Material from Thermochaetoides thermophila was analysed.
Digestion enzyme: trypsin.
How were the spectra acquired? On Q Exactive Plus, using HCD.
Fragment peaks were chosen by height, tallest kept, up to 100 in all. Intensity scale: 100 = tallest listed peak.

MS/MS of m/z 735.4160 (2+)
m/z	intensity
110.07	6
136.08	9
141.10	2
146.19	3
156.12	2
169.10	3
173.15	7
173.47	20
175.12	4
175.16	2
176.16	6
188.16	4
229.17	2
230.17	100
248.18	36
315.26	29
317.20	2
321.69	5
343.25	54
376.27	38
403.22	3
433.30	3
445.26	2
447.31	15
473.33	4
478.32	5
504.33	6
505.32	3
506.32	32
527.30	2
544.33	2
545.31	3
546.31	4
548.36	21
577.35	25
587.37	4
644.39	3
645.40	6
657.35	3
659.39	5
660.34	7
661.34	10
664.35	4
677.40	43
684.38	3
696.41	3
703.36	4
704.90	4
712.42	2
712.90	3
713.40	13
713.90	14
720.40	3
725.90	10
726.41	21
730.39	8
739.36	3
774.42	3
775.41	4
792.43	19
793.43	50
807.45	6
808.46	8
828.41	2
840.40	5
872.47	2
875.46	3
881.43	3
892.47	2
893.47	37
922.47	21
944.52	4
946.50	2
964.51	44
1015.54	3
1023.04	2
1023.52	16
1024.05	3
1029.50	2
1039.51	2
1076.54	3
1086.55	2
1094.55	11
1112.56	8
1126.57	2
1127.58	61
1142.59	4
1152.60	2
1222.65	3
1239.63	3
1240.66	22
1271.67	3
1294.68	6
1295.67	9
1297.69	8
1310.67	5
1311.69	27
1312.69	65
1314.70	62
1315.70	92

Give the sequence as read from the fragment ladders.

At charge 2+, a precursor m/z of 735.4160 gives a neutral mass of 1468.817 Da.

From a start of water plus a proton (19.018), the y ions read from the C-terminal end:
y1 376.27: +357.25 = K(+229.16)
y2 447.31: +71.04 = A
y3 548.36: +101.05 = T
y4 677.40: +129.04 = E
y5 792.43: +115.03 = D
y6 893.47: +101.04 = T
y7 964.51: +71.04 = A
y8 1127.58: +163.07 = Y
Gap from the last y ion to MH+: 342.24 = L/I with the terminal +229.16

The b ions, taken from the N-terminus, build up from a proton (1.007):
b1 343.25: +342.24 = L/I with the terminal +229.16
b2 506.32: +163.07 = Y
b3 577.35: +71.03 = A
b5 793.43: +216.08 = possibly D + T, or E + S (order not shown)
b6 922.47: +129.04 = E
b7 1023.52: +101.05 = T
b8 1094.55: +71.03 = A
From the final b ion to the whole peptide (MH+ minus water): 357.26 = K(+229.16)

Match = (+229.16)-LYATDETAK(+229.16), mass (calc.) = 1468.818 Da. The mass differences alone cannot distinguish L from I.

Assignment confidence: 99%
Labelled peaks:
- 136.08: immonium Y
- 230.17: cleaved tag
- 315.26: a1
- 343.25: b1
- 376.27: y1
- 447.31: y2
- 478.32: a2
- 506.32: b2
- 548.36: y3
- 577.35: b3
- 659.39: y4-H2O
- 677.40: y4
- 726.41: parent-H2O²⁺
- 774.42: y5-H2O
- 775.41: b5-H2O
- 792.43: y5
- 793.43: b5
- 875.46: y6-H2O
- 893.47: y6
- 922.47: b6
- 946.50: y7-H2O
- 964.51: y7
- 1023.52: b7
- 1076.54: b8-H2O
- 1094.55: b8
- 1127.58: y8
Looks chimeric with: (+229.16)-SLDDYGPGGK(+229.16) [z=2] - y2 433.30, b3 545.31, y4 587.37, y5 644.39, b4 660.34, y6 807.45